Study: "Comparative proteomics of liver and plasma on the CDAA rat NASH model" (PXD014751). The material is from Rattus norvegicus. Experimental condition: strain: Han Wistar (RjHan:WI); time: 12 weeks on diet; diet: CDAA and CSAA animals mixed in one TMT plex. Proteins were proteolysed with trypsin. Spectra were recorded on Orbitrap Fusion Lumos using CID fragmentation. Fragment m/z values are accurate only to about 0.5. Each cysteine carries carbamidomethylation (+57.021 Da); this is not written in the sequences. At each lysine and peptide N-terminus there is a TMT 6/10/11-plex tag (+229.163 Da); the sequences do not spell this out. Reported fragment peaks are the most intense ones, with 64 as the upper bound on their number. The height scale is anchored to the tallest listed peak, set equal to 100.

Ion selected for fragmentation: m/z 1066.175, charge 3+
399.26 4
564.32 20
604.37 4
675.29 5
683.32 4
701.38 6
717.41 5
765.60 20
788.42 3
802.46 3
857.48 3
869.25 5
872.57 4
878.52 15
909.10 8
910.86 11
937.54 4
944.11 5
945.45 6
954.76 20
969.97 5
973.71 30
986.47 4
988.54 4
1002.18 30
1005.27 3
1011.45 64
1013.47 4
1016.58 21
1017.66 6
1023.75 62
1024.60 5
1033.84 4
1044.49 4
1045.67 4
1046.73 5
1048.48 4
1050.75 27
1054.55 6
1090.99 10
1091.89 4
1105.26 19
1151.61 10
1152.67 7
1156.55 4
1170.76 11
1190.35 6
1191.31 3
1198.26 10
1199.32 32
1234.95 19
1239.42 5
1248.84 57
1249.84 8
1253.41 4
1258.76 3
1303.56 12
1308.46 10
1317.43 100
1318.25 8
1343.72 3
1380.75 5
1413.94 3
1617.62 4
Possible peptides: {"ASEVGEVDLERDSSLGGDYMGVHPMGLF": "fairly confident"}
Mods: only the fixed ones
Theoretical neutral mass: 3195.5056 Da
Bond coverage: 15 of 27
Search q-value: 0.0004
Taxon: Rattus norvegicus
Order not shown by the fragments: A1-E6, V7-D8, L9-E10, R11-D12, S13-L15, G16-D18
Matched peaks: y5+ at 564.32, y6+ at 701.38, y8+ at 857.48, y9+ at 988.54, y10+ at 1151.61, y13+ at 1380.75, y18++ at 969.97, y20++ at 1090.99, y22++ at 1198.26, b6+ at 802.46, b8+ at 1016.58, b10+ at 1258.76, b12++ at 765.60, b15++ at 909.10, b18++ at 1023.75, b19++ at 1105.26, b20++ at 1170.76, b21++ at 1199.32, b22++ at 1248.84, b23++ at 1317.43, b23+++ at 878.52, b24+++ at 910.86, b25+++ at 954.76, b26+++ at 973.71, b27+++ at 1011.45, y6-H2O+ at 683.32, b23-H2O++ at 1308.46, b8+ isotope at 1017.66, y10+ isotope at 1152.67